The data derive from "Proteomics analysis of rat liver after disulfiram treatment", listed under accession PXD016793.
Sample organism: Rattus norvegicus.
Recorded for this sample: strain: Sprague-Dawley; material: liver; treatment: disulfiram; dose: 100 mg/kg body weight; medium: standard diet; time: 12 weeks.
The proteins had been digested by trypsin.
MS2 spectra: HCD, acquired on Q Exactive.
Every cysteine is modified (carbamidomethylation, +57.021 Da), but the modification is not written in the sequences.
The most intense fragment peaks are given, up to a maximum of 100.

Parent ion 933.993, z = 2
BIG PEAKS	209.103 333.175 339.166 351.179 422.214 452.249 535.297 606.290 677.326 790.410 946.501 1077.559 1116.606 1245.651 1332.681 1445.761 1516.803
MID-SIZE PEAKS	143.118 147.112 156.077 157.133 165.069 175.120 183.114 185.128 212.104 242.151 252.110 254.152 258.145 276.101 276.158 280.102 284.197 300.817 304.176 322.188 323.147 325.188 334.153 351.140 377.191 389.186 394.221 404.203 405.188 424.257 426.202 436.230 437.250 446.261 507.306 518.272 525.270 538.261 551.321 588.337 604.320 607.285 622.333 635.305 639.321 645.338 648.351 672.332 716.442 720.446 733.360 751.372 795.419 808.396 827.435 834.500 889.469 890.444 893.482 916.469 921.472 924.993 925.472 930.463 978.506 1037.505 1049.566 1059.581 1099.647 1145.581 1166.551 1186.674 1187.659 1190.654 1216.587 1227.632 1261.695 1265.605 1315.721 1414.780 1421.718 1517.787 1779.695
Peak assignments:
ion	m/z
y_1	147.112
int(AL-CO)	157.133
int(AL)	185.128
int(HA)	209.103
int(NH)	252.110
y_2-H2O	258.145
y_2	276.158
int(VIA)	284.197
int(HAL)	322.188
int(NHA)	323.147
y_3	333.175
b_3-NH3	334.153
b_3	351.179
a_4	394.221
b_4-H2O	404.203
b_4-NH3	405.188
b_4	422.214
int(NHAL)	436.230
y_4	446.261
a_5	507.306
b_5-NH3	518.272
b_5	535.297
b_6-H2O	604.320
y_5	606.290
b_6	622.333
y_6	677.326
b_7-H2O	733.360
b_7	751.372
y_7	790.410
b_8	808.396
y_16(2+)	827.435
y_8	889.469
a_9	893.482
b_9	921.472
precursor-H2O(2+)	924.993
precursor-NH3(2+)	925.472
y_9	946.501
b_10	978.506
a_11	1049.566
y_10	1059.581
b_11	1077.559
y_11	1116.606
b_12	1190.654
y_12-H2O	1227.632
y_12	1245.651
b_13	1261.695
y_13	1332.681
b_14	1421.718
y_14	1445.761
y_15	1516.803
b_15-NH3	1517.787
Match: VNHALSEGLGVIACIGEK
Match confidence: 0.99
Not ruled out: none found
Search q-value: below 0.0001
Precursor neutral mass: 1865.971 Da
Order taken from the database: V1-N2